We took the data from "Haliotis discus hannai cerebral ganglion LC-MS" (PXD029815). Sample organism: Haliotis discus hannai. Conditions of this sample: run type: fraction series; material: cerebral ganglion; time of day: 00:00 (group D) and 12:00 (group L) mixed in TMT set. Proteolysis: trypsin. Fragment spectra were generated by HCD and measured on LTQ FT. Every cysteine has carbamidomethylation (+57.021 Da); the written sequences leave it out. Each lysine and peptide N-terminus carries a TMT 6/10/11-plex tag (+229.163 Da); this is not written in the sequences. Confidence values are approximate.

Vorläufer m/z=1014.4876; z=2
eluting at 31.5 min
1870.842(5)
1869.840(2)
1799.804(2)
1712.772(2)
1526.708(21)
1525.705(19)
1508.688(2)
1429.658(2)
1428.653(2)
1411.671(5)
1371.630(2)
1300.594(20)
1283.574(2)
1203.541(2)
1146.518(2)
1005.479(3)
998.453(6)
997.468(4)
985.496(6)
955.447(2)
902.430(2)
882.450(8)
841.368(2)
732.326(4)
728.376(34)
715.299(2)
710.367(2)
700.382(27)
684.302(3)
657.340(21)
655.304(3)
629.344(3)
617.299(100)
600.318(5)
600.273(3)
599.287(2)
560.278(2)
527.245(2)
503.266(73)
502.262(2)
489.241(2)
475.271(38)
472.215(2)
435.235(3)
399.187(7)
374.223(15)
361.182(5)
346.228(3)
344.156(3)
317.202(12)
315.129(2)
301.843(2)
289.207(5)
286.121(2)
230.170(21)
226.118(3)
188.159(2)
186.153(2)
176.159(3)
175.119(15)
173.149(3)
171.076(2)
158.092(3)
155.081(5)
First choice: SGEPGAPGMP(+15.99)GLDGAQGER [95%] / SGEPGAPGM(+15.99)PGLDGAQGER [5%]
These differ only in where the modification sits.
PTMs: oxidation on P10 | Formula: C80[13C]4H135N24[15N]O31S | Precursor error: +1.3 ppm | Source protein: Type I collagen (A0A3G1ZIU1) | Residues: 855-873 | Neutral mass: 2026.961 Da | Order not shown by the fragments: M9-P10, G11-L12, G17-E18
Fragment annotation (best match): y(6) (617.299), b(3) (503.266), a(3) (475.271), b(6) (728.376), a(6) (700.382), b(5) (657.340), y(16) 13C (1526.708), whole tag (230.170), y(13) (1300.594), y(16) (1525.705), b(2) (374.223), y(1) (175.119), b(1) (317.202), b(8) (882.450), internal-P(+15.99)GLD (399.187), y(10)-NH3 (998.453), internal-PG (155.081), a(1) (289.207), b(13) (1411.671), y(3) (361.182), b(4) (600.318), y(7) (732.326), y(10)-H2O (997.468), internal-PGA (226.118), y(6)-NH3 (600.273), y(3)-NH3 (344.156), y(1)-NH3 (158.092), a(2) (346.228), a(5) (629.344), prec-H2O^2 (1005.479), y(4) (489.241), y(13)-NH3 (1283.574), y(15) 13C (1429.658), y(12) (1203.541), y(4)-NH3 (472.215), y(15) (1428.653), y(7)-NH3 (715.299), internal-P(+15.99)G (171.076), y(14) (1371.630), y(5) (560.278), internal-P(+15.99)GLDGA (527.245), y(11) (1146.518), internal-QGE (315.129), b(6)-H2O (710.367), internal-PGM (286.121), y(16)-NH3 (1508.688), y(6)-H2O (599.287), y(9) (902.430)